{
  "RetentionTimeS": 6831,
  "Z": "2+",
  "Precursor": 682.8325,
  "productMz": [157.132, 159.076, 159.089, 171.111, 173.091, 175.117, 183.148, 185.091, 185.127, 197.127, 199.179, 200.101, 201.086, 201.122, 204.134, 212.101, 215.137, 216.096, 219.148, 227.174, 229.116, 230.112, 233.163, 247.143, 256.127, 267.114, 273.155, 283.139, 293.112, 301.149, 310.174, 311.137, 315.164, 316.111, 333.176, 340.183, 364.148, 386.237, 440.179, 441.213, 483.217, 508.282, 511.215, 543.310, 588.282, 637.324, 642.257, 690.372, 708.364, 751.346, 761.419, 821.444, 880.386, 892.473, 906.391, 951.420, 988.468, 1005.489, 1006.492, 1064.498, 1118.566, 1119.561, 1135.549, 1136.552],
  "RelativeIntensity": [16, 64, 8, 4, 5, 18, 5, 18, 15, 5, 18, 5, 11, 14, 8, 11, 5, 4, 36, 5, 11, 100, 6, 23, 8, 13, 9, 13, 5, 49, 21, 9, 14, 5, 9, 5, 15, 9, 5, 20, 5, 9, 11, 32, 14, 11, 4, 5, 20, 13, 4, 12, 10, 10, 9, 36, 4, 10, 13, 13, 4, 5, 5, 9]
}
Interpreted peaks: 310.174 -> y(2) +YK | 441.213 -> y(3) +M | 588.282 -> y(4) +F | 751.346 -> y(5) +Y | 880.386 -> y(6) +E | 951.420 -> y(7) +A | 1064.498 -> y(8) +I | 1135.549 -> y(9) +A | 159.076 -> b(2) +TG | 230.112 -> b(3) +A | 301.149 -> b(4) +A | 212.101 -> b(3)-H2O | 283.139 -> b(4)-H2O | 273.155 -> a(4) | 157.132 -> internal AI-CO | 173.091 -> internal AE-CO | 185.127 -> internal AI | 200.101 -> internal GAA | 201.086 -> internal AE | 293.112 -> internal EY | 311.137 -> internal YF | 364.148 -> internal AEY | 440.179 -> internal EYF | 511.215 -> internal AEYF
Putative peptide: TGAAIAEYFMYK
Confidence in the match: high, 99%
PTMs: none

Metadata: Enzymatic digestion was performed using trypsin. Spectrometer: Q Exactive.